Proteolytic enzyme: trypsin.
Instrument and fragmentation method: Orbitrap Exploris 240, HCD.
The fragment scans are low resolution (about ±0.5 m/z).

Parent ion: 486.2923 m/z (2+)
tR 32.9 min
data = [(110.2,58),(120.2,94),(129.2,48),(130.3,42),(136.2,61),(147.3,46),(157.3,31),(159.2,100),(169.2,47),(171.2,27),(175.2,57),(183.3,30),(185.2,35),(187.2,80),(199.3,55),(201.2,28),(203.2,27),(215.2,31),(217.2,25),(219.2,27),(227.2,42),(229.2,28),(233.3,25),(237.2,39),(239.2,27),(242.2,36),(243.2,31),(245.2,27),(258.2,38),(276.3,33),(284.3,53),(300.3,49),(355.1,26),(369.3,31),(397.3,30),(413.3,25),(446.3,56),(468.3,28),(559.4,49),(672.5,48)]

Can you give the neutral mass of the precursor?
The expression (m/z − 1.00728) × 2 evaluates to 970.570 Da.

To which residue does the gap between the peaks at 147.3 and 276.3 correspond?
It works out to 129.0, which fits glutamate (E) (residue mass 129.0).

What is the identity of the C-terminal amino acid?
K, lysine.

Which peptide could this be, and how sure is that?
DAILLGLEK
Confidence in the match: 99%

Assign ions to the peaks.
129.2 y1-H2O, 147.3 y1, 159.2 a2, 169.2 b2-H2O, 187.2 b2, 276.3 y2, 300.3 b3, 413.3 b4, 446.3 y4, 559.4 y5, 672.5 y6

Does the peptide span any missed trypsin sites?
Zero.

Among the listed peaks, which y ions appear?
y1, y2, y4, y5 and y6.

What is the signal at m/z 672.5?
The identity of the m/z 672.5 peak is y6: the last 6 residues (LLGLEK), charge 1+.